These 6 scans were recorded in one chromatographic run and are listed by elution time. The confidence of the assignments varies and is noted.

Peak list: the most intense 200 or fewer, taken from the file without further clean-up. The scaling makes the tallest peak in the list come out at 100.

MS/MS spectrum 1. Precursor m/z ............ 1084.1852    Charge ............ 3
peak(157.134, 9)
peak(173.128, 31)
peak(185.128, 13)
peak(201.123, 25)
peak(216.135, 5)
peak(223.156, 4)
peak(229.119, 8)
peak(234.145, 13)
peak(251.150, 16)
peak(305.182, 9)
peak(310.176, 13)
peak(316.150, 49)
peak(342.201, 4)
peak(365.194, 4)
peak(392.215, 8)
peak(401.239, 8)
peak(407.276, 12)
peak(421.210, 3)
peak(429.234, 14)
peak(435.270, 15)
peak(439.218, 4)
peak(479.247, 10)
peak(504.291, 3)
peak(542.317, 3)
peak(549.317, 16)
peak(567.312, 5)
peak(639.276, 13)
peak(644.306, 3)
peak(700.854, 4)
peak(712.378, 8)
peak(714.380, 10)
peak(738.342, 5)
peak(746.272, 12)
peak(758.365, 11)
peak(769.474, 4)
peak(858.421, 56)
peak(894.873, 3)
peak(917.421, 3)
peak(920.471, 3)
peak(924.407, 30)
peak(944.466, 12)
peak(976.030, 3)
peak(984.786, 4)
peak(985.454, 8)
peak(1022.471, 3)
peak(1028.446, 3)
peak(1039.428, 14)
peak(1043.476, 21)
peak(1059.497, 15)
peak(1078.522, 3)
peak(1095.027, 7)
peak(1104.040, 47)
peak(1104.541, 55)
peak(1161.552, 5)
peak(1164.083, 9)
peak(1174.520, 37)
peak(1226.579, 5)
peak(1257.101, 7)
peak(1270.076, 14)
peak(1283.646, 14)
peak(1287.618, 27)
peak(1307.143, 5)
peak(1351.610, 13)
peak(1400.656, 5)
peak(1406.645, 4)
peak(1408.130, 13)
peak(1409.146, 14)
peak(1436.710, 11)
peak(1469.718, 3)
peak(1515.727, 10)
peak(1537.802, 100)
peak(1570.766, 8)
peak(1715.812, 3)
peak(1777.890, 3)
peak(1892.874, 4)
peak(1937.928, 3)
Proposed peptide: AILHNYSEDPITVRVELMEN(deam)GEVC(cam)SSASK at M+1
Confidence in the match: fairly confident, 90%
Mods: deamidation on N20 and carbamidomethylation on C24 | Formula: C137H221N37O50S2 | Theoretical neutral mass: 3248.5329 Da | Share of listed intensity explained: 36%
Matched peaks:
ion	m/z
y2	234.145
y3	305.182
y4	392.215
y5	479.247
y6	639.276
y7	738.342
y9	924.407
y10	1039.428
y20(2+)	1104.040
y21(2+)	1161.552
y25(2+)	1408.130
y26(3+)	984.786
b2	185.128
b4	435.270
b5	549.317
b6	712.378
b9	1043.476
b17(2+)	976.030
y2-18	216.135
y20-18(2+)	1095.027
b13-17	1436.710
a2	157.134
a4	407.276
internal VEL	342.201
internal LHN	365.194
y20(2+) iso1	1104.541

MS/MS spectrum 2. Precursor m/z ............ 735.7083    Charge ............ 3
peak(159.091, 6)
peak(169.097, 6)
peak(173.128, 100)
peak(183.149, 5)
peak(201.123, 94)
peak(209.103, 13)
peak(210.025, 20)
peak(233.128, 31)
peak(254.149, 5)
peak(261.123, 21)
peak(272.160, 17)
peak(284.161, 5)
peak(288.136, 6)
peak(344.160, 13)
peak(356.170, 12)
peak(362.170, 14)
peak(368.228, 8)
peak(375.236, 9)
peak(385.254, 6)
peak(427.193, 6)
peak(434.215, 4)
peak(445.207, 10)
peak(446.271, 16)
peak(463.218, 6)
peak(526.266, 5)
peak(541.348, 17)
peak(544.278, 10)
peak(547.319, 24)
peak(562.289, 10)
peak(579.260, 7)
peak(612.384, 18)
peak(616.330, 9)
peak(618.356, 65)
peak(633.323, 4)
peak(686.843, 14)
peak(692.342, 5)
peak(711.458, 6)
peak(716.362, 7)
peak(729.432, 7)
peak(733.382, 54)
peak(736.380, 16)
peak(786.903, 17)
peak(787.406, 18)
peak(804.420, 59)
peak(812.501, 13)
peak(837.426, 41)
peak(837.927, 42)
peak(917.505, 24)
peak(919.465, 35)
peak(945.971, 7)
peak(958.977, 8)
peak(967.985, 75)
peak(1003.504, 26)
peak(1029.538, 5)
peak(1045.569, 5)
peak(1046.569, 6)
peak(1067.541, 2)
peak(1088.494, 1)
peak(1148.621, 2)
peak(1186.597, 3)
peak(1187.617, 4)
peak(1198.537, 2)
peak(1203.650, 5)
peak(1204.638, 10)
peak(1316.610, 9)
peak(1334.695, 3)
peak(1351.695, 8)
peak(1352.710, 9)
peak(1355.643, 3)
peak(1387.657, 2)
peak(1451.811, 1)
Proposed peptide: none found

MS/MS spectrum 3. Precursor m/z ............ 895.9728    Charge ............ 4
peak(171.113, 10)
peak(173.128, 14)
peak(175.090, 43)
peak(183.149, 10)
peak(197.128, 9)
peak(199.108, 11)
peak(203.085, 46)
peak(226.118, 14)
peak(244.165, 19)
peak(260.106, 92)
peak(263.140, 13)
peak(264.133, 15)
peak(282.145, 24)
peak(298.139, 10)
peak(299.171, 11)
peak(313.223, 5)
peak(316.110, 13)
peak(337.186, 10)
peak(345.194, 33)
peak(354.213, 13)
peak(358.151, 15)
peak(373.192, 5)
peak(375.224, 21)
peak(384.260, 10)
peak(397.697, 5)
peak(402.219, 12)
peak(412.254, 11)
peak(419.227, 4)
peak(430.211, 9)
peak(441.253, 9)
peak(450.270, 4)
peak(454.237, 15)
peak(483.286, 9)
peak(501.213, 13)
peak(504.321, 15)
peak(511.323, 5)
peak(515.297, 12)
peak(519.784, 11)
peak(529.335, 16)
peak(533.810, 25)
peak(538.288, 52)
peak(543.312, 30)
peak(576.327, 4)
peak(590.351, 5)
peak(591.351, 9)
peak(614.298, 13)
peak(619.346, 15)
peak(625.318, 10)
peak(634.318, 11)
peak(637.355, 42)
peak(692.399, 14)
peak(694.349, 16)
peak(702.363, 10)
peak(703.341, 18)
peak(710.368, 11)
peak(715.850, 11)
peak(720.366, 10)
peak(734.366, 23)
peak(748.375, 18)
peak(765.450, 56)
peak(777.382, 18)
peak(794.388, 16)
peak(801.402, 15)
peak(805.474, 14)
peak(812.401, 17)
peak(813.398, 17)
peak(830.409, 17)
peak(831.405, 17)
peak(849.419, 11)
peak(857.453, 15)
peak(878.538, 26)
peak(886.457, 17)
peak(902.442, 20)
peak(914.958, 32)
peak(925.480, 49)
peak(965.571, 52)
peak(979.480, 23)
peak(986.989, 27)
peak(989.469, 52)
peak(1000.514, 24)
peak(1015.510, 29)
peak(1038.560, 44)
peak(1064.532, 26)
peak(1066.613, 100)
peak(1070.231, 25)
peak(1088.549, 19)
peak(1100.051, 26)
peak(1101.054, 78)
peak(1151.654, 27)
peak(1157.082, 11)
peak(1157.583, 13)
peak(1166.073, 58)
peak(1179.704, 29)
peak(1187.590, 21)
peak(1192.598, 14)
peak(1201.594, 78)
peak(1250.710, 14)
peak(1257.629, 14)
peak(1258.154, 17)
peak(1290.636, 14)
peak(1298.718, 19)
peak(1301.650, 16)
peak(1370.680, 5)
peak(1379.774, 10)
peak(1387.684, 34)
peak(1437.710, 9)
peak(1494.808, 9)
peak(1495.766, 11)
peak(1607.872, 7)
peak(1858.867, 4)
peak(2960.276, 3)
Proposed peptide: MAGLGLYGHYVRPHVGTYLDEAITSIKVYLDK at M+1
Confidence in the match: fairly confident, 90%
Mods: none | Formula: C165H255N41O46S | Theoretical neutral mass: 3578.8596 Da | Share of listed intensity explained: 40% | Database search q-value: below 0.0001
Matched peaks:
ion	m/z
y3	375.224
y4	538.288
y5	637.355
y6	765.450
y7	878.538
y8	965.571
y8(2+)	483.286
y9	1066.613
y9(2+)	533.810
y10	1179.704
y10(2+)	590.351
y12	1379.774
y13	1494.808
y14	1607.872
b2	203.085
b3	260.106
b4	373.192
b5	430.211
b18(2+)	986.989
b20(2+)	1101.054
b20(3+)	734.366
b21(3+)	777.382
b23(2+)	1257.629
y5-18	619.346
b12-17	1301.650
a2	175.090
a4	345.194
a5	402.219
internal AGLG	299.171
internal YGH	358.151
internal IKVY	504.321

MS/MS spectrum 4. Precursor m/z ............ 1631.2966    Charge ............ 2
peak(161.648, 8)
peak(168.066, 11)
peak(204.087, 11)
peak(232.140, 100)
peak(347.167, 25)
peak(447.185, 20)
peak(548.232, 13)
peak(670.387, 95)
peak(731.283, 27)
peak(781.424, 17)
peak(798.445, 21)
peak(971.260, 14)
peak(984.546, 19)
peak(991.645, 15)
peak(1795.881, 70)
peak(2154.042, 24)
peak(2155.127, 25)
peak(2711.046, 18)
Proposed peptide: DVTSDSGSIFVSGLTPGTEYTYSVQPIIN(deam)GR
Confidence in the match: tentative, 60%
Matched peaks:
ion	m/z
y2	232.140
y3	347.167
y6	670.387
y7	798.445
y9	984.546
y16	1795.881
y7-17	781.424
b8-18	731.283
internal PGTEY	548.232

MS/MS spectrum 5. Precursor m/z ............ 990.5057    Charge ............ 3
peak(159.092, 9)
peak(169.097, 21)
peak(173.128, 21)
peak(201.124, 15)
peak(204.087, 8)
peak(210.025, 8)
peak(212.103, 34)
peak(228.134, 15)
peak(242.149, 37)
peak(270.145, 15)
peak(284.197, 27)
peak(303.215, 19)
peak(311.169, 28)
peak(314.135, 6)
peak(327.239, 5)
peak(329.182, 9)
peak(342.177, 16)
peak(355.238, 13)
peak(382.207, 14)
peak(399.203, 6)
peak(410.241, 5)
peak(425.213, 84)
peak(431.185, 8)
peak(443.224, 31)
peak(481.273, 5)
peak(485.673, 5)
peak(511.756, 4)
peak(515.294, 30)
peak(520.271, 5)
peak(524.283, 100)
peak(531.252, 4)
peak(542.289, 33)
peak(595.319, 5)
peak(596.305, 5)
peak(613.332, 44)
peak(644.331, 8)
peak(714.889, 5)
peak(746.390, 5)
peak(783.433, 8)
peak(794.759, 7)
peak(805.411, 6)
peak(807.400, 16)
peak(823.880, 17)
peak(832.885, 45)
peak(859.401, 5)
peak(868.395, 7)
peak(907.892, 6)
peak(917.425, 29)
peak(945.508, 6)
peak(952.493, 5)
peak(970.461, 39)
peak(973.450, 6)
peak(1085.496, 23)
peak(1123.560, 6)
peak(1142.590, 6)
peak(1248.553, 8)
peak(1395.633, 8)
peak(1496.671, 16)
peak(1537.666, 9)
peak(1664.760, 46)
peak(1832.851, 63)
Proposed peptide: (carb)-AVQTVAIGLLQPAPATFYDYYEPDRK
Confidence in the match: fairly confident, 90%
Mods: carbamylation on the N-terminus | Formula: C137H205N33O41 | Theoretical neutral mass: 2968.4971 Da | Share of listed intensity explained: 77% | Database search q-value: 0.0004
Matched peaks:
ion	m/z
y2	303.215
y4	515.294
y5	644.331
y6	807.400
y7	970.461
y8	1085.496
y9	1248.553
y10	1395.633
y11	1496.671
y13	1664.760
y13(2+)	832.885
y14(2+)	868.395
y15	1832.851
y25(3+)	952.493
b3	342.177
b4	443.224
b5	542.289
b6	613.332
b8	783.433
y13-18(2+)	823.880
y14-18(2+)	859.401
b4-18	425.213
b5-18	524.283
b6-18	595.319
b6-17	596.305
internal PA	169.097
internal TV-28	173.128
internal TV	201.124
internal VQ	228.134
internal LQ	242.149
internal PAT	270.145
internal VAI	284.197
internal VQT	329.182
internal LQPA	410.241

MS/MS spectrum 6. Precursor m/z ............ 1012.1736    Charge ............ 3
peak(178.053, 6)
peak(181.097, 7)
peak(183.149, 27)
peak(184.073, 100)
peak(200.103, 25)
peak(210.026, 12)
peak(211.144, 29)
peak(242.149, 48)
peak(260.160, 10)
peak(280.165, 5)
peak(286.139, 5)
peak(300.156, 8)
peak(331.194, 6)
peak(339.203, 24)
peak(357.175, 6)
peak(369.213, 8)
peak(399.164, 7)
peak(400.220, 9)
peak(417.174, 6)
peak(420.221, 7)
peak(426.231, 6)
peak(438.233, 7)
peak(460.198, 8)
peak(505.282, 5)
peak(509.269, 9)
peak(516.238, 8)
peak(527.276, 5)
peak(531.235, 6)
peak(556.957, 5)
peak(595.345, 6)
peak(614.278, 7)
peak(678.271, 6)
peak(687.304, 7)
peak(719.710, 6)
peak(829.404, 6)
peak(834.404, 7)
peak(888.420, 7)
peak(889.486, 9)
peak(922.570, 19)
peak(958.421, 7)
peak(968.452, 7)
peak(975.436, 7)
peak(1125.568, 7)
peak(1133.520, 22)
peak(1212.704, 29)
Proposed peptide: SAPTVAC(cam)WLM(ox)PLQSALQGELADFTVAQL at M+1
Confidence in the match: tentative, 55%
Matched peaks:
ion	m/z
y2	260.160
y3	331.194
b4	357.175
b6	527.276
b7	687.304
b10	1133.520
y2-18	242.149
b5-18	438.233
b6-18	509.269
b9-18	968.452

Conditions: This one is from Salmo salar. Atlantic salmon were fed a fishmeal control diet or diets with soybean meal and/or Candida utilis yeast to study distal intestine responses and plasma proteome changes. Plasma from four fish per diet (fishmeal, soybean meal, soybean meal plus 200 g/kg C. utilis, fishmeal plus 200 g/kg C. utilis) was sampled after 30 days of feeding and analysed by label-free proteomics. Sample details: material: blood plasma. The protease here was trypsin. Acquisition instrument: Q Exactive.